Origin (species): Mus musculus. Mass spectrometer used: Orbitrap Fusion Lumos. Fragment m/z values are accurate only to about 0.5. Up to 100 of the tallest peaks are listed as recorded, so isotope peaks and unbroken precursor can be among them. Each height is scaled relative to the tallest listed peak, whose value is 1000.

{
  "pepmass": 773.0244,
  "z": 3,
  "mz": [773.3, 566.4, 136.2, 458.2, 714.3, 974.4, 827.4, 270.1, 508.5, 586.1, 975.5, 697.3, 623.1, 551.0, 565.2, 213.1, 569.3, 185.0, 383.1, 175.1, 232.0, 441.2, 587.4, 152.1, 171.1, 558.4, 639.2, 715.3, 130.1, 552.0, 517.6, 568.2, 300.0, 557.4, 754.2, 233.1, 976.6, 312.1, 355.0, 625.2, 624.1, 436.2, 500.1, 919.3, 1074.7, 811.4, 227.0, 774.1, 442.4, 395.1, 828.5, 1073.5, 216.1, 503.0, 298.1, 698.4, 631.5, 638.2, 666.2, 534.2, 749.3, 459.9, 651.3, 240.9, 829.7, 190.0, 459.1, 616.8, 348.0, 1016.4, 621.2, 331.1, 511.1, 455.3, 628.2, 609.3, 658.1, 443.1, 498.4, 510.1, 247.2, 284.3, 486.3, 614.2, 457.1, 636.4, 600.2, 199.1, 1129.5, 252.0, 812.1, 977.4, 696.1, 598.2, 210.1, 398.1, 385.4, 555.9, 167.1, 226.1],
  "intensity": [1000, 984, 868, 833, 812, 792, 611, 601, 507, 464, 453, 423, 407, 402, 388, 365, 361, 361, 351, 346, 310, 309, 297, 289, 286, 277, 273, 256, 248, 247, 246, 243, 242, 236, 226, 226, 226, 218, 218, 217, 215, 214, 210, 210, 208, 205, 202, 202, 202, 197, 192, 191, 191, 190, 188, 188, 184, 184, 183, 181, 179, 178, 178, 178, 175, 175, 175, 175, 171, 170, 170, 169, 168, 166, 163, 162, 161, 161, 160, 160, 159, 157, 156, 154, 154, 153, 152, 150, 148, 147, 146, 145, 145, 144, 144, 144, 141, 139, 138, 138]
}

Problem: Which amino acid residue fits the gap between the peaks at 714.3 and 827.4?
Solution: The gap equals 113.1 and corresponds to leucine or isoleucine (L/I), which has a residue mass of 113.1.

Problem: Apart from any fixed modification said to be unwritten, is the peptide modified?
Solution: Yes, this peptide carries phosphorylation on S7.

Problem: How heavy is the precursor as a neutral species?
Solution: Multiplying (m/z − 1.00728) by 3 gives a neutral mass of 2316.051 Da.

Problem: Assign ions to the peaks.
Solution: {"175.1": "y1", "232.0": "y2", "458.2": "y4", "586.1": "y5", "714.3": "y6", "827.4": "y7", "974.4": "y8", "1073.5": "y9", "651.3": "y11++", "213.1": "b2", "270.1": "b3", "383.1": "b4", "598.2": "b6", "1016.4": "b9", "566.4": "b10++", "441.2": "y4-NH3", "459.9": "b9-H3PO4++", "185.0": "a2", "623.1": "b11++ or b12-H3PO4++", "697.3": "b13-H3PO4++ or y6-NH3", "459.1": "y4 isotope", "715.3": "y6 isotope", "828.5": "y7 isotope", "975.5": "y8 isotope"}

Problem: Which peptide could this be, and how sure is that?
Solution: DPGLSQS[Phospho]HNDLVFLQQPEGR
Probability: 0.85
Next best: DPGLS[Phospho]QSHNDLVFLQQPEGR, 0.15
Too few site-determining ions to place the modification firmly.

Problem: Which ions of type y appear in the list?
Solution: y1, y2, y4, y5, y6, y7, y8, y9 and y11.

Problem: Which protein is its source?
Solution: C2 domain-containing protein 2 (C2cd2, E9Q3C1), residues 643 to 662.